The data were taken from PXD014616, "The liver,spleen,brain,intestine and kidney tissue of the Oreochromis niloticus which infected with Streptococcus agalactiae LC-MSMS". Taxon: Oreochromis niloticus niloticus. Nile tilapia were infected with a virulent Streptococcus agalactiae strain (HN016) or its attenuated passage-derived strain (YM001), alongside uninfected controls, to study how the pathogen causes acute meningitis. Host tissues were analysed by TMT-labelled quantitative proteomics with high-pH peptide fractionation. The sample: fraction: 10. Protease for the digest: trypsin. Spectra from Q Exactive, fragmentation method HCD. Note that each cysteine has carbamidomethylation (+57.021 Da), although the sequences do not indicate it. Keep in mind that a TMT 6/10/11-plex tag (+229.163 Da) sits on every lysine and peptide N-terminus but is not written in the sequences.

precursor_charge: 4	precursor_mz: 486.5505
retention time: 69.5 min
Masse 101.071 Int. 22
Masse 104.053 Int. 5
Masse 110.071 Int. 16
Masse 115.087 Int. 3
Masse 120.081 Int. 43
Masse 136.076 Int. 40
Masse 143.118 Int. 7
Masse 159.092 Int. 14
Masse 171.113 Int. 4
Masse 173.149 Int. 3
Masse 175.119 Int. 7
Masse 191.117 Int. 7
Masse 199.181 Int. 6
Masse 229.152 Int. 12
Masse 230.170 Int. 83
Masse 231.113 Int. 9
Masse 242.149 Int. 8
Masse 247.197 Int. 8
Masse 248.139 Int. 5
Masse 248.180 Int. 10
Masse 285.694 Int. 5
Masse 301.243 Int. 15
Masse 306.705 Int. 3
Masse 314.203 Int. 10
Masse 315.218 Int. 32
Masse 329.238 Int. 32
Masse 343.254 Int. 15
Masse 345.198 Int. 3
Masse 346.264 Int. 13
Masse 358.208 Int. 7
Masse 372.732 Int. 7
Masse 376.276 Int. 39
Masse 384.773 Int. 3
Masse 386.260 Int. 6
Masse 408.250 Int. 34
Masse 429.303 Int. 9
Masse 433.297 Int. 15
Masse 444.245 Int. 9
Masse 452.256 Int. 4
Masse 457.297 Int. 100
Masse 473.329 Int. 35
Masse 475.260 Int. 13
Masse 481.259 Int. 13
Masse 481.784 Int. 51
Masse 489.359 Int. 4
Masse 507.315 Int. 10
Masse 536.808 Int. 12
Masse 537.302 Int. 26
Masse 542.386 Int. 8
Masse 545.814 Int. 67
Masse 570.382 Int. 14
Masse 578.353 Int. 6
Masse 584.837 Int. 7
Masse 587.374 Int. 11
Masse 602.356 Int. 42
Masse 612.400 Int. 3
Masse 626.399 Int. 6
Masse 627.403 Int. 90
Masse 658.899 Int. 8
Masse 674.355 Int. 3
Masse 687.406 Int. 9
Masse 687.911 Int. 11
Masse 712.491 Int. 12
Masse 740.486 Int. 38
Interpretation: VQIGLLQFADRPK
Reliability: 0.99
Calculated mass: 1942.1770 Da | Error: -2.1 ppm | Matched intensity: 74% | Precursor neutral mass: 1942.173 Da | Order not fixed by the main ion series: none
Identified fragments: 101.071: immonium Q, 120.081: immonium F, 143.118: int(IG-CO), 171.113: int(IG), 230.170: intact tag, 242.149: int(QI), 301.243: a1, 306.705: y3-NH3²⁺, 315.218: y3²⁺, 329.238: b1, 372.732: y4²⁺, 376.276: y1, 408.250: y5²⁺, 429.303: a2, 457.297: b2, 473.329: y2, 481.784: y6²⁺, 536.808: y7-H2O²⁺, 537.302: y7-NH3²⁺, 542.386: a3, 545.814: y7²⁺, 570.382: b3, 602.356: y8²⁺, 612.400: y3-NH3, 627.403: b4, 658.899: y9²⁺, 687.406: y10²⁺, 687.911: y10²⁺+i, 712.491: a5, 740.486: b5